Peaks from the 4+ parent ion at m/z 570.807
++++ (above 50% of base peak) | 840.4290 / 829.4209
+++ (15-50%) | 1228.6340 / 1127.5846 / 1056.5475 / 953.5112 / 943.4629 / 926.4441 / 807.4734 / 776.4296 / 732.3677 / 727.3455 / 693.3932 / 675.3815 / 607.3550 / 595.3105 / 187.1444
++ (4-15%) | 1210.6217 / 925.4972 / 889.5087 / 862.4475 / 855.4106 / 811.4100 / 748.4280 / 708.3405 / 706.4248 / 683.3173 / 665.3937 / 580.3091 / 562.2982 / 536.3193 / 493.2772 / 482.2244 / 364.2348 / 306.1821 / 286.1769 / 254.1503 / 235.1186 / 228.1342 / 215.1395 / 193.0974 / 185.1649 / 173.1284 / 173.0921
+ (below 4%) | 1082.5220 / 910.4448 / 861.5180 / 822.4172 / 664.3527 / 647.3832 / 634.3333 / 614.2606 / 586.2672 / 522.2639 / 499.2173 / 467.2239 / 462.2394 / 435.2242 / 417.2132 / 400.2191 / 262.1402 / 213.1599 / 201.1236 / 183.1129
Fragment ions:
y2: 262.1402
y4: 482.2244
y5: 595.3105
y6: 732.3677
y7: 829.4209
y8: 943.4629
y9: 1056.5475
y10: 1127.5846
y11: 1228.6340
y12 2+: 664.3527
b3: 364.2348
b4: 493.2772
b5: 580.3091
b6: 693.3932
b7: 840.4290
b8: 953.5112
y7-H2O: 811.4100
y8-NH3: 926.4441
y11-H2O: 1210.6217
b5-H2O: 562.2982
b6-H2O: 675.3815
b7-CH4SO: 776.4296
b7-H2O: 822.4172
b8-CH4SO: 889.5087
a6: 665.3937
int(TA): 173.0921
int(SL-CO): 173.1284
int(SL-H2O): 183.1129
int(LV-CO): 185.1649
int(SL): 201.1236
int(LV): 213.1599
int(LN): 228.1342
int(PH): 235.1186
int(TAL): 286.1769
int(TALN): 400.2191
int(LHES): 467.2239
int(PHIGYD): 683.3173
Top candidate: LLHESLM(ox)LVTALNPHIGYDK (confident)
PTMs: oxidation on M7
Calculated mass: 2279.1984 Da
Share of listed intensity explained: 73%
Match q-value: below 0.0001
From protein: Fumarase C C-terminal domain-containing protein (g.31437, A0A1B6FWX4)
Location: 74-93

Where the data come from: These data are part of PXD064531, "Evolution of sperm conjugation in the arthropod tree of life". Conditions of this sample: organism: Cuerna striata; material: spermatostyles (pooled from several males); extract: SDS-PAGE gel slice, in-gel tryptic digest; fraction: gel slice 3. Digestion enzyme: trypsin. Mass spectrometer used: Orbitrap Fusion Lumos.